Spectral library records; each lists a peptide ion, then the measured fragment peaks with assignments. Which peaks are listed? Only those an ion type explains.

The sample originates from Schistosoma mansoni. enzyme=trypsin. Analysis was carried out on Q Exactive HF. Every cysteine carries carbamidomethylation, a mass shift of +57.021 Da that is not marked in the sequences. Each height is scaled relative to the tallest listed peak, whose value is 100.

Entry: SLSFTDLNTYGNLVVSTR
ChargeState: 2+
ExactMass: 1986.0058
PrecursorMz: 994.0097
# m/z|relative abundance [%]|assignment
173.128|18|a(2)
175.118|9|y(1)
201.122|13|b(2)
207.112|10|internal-SF-CO
217.082|2|internal-TD
228.134|2|internal-LN
235.108|10|internal-SF
249.123|2|internal-FT
270.144|14|b(3)-H2O
276.166|4|y(2)
288.155|9|b(3)
318.144|3|internal-SFT-H2O
336.155|3|internal-SFT
346.138|4|internal-FTD-H2O
363.197|30|y(3)
364.150|6|internal-FTD
417.212|5|b(4)-H2O
451.181|6|internal-SFTD
462.265|23|y(4)
518.261|3|b(5)-H2O
536.272|3|b(5)
561.335|13|y(5)
633.286|4|b(6)-H2O
674.418|10|y(6)
746.370|2|b(7)-H2O
788.462|5|y(7)
845.480|55|y(8)
1008.543|62|y(9)
1091.581|4|y(10)-H2O
1092.566|3|y(10)-NH3
1109.592|63|y(10)
1205.621|9|y(11)-H2O
1206.611|27|y(11)-NH3
1223.635|100|y(11)
1319.696|8|y(12)-NH3
1336.721|42|y(12)
1434.722|10|y(13)-NH3
1451.745|50|y(13)
1534.788|3|y(14)-H2O
1535.767|3|y(14)-NH3
1552.799|50|y(14)
1699.854|3|y(15)
1786.903|4|y(16)
Estimated probability: 99%

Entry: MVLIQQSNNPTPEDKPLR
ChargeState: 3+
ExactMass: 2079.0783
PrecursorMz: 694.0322
# m/z|relative abundance [%]|assignment
171.112|4|internal-PT-CO
175.118|7|y(1)
185.164|3|internal-VL-CO
199.107|3|internal-PT
199.180|11|internal-LI-CO
202.082|2|internal-SN
203.121|53|a(2)
212.103|1|internal-NP
213.159|2|internal-VL
227.175|2|internal-LI
231.116|49|b(2)
242.149|6|internal-IQ
257.124|5|internal-QQ
342.129|1|internal-PED
344.200|31|b(3)
355.233|3|internal-LIQ
370.207|1|y(6)-H2O^2+
385.254|18|y(3)
427.741|3|y(7)^2+
429.289|1|a(4)
444.183|1|internal-QSNN
457.285|1|b(4)
470.226|2|internal-PEDK
513.350|42|y(4)
526.788|1|y(9)^2+
628.375|8|y(5)
757.417|3|y(6)
854.473|100|y(7)
955.517|4|y(8)
1034.561|4|y(9)-H2O
1035.548|3|y(9)-NH3
1052.572|69|y(9)
1149.595|2|y(10)-NH3
1166.604|9|y(10)
1280.656|4|y(11)
1350.658|3|y(12)-NH3
1367.685|18|y(12)
1606.787|5|y(14)-NH3
Estimated probability: 99%